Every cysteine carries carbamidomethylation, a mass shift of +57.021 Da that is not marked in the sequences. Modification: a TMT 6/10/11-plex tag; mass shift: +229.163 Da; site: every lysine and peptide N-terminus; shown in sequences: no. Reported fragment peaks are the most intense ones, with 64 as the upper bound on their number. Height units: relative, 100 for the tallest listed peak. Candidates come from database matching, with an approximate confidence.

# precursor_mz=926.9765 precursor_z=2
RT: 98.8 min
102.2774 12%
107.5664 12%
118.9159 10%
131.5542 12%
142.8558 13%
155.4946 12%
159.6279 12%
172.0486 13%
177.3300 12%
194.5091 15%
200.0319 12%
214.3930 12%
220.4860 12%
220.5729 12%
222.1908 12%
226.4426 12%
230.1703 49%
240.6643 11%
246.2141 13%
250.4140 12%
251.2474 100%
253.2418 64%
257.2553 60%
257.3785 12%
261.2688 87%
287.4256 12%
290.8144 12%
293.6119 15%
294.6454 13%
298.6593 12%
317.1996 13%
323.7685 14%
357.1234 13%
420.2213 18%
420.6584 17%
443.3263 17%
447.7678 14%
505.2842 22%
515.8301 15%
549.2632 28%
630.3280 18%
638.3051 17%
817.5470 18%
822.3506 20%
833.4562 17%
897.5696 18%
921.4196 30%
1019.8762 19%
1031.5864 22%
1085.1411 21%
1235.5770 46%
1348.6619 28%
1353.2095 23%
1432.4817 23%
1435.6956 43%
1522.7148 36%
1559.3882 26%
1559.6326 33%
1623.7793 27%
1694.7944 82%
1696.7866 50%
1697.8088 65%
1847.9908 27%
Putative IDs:
* TSSLSQVVTGDESGTR, 99%
PTMs: only the fixed ones
Chemical formula: C72[13C]4H130N21[15N]O31
Calculated monoisotopic mass: 1851.9377 Da
Precursor mass error: +0.4 ppm
Explained intensity: 23%
Cleavages seen: 9 of 15
Neutral mass: 1851.938 Da
Ion assignments: 230.1703 whole tag; 420.2213 y4; 505.2842 b3; 549.2632 y5; 822.3506 y8; 833.4562 b6; 921.4196 y9; 1031.5864 b8; 1235.5770 y12; 1348.6619 y13; 1435.6956 y14; 1522.7148 y15

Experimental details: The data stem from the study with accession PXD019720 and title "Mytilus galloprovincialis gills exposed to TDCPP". The sample analysed here came from Mytilus galloprovincialis. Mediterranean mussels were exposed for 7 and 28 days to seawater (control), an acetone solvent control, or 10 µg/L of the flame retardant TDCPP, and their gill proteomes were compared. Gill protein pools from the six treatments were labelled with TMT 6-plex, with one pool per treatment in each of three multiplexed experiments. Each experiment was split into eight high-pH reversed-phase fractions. Experimental condition: run type: fraction series; material: gills; mixed conditions: control, solvent control (acetone) and TDCPP 10 µg/L at 7 and 28 days; extract: high pH reversed-phase peptide fraction; fraction: fraction 3. Proteins were digested with trypsin. Analysis was carried out on LTQ Orbitrap Elite.